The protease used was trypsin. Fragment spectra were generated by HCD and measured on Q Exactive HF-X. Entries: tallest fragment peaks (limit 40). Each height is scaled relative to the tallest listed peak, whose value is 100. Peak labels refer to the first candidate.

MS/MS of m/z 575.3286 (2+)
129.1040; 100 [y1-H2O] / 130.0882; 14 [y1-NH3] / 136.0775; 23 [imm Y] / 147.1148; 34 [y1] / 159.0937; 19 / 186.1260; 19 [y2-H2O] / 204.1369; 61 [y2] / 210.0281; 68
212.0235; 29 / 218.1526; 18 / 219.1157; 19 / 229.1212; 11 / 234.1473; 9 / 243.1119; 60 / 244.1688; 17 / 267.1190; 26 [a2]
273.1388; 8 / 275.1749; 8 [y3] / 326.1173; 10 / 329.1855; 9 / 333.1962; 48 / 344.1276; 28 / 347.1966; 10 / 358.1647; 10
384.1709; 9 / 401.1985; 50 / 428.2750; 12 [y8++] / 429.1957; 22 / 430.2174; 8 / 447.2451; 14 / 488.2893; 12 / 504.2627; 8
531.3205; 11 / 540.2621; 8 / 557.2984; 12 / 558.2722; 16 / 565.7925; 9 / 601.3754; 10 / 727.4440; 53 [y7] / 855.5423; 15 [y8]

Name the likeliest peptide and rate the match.
#1 YMKPLIEAGK, firm, 99%

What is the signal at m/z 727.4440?
At m/z 727.4440: y7, corresponding to the last 7 residues (PLIEAGK), charge 1+.

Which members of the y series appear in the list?
y1, y2, y3, y7 and y8.

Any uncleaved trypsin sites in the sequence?
No site was missed.

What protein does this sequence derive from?
DNA topoisomerase 4 subunit B (parE, A0AAW8RG15, Carnobacterium divergens), residues 522 to 531; the same sequence is also encoded elsewhere (other genes: 1).